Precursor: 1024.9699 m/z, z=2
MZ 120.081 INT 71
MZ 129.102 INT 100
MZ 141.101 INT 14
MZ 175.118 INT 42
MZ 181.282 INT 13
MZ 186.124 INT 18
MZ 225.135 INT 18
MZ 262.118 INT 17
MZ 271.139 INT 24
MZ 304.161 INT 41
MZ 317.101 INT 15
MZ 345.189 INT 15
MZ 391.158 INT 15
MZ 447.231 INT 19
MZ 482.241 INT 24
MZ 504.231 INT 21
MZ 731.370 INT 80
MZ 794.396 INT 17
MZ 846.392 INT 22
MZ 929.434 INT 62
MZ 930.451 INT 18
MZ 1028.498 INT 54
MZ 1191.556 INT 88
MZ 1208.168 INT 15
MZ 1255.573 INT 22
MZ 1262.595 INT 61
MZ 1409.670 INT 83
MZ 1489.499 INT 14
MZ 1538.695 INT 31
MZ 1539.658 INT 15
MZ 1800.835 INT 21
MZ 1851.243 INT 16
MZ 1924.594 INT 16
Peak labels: y1 +R at 175.12, y2 +E at 304.16, y6 at 731.37, y7 +D at 846.39, y10 +YVM(+15.99) at 1255.57, b2 +GK at 186.12, b5 +GGF at 447.23, b8 +EFA at 794.40, y8-CH4SO at 929.43, y9-CH4SO at 1028.50, y11-CH4SO at 1262.60, y12-CH4SO at 1409.67, b3-H2O at 225.14, internal-GGF at 262.12, immonium F at 120.08
Top hit: GKGGFEFAYVM(+15.99)DNLAEER - 90%
Molecular formula: C90H133N23O30S; Theoretical neutral mass: 2047.9309 Da; Precursor mass error: -2.8 ppm; Backbone bonds with an ion: 7 of 17; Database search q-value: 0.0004; Residues the ladder does not order: G1-K2, G3-F5, E6-A8, Y9-M11, N13-E16

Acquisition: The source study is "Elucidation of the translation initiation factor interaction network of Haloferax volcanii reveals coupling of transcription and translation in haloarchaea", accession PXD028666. Sample: Haloferax volcanii. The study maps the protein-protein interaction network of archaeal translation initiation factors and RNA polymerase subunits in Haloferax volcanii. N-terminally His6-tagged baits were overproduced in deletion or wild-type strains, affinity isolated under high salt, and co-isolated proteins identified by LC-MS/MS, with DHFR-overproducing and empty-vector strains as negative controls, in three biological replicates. Nickel-chelating Sepharose affinity eluates dialyzed, trypsin digested, C18 desalted; nanoLC on 50 cm C18 column, Orbitrap Velos Pro, data-dependent CID or HCD MS/MS; Proteome Discoverer SEQUEST search. The enzyme used for digestion was trypsin. The instrument was LTQ Orbitrap Velos, and the fragmentation method was HCD.